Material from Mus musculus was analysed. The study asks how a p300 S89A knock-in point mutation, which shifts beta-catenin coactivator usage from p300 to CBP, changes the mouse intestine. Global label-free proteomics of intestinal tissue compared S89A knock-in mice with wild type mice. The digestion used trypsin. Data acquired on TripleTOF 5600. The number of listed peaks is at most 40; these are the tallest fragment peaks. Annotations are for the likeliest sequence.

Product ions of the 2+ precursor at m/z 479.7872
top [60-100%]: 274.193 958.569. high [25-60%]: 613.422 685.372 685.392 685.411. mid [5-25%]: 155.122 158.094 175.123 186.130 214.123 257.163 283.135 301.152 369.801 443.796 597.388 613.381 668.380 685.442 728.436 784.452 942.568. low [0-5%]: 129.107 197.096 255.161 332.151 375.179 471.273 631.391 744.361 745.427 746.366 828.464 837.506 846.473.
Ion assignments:
y1 +R: 175.123
y2 +V: 274.193
y5 +RRV: 685.442
b6: 685.372
b7 +V: 784.452
y1-17: 158.094
y2-17: 257.163
b6-17: 668.380
parent-17^2+: 471.273
parent: 958.569
Possible sequences: {"DASRRVVR": "medium", "SRTRSPVR": "very low"}
Measured neutral mass: 957.560 Da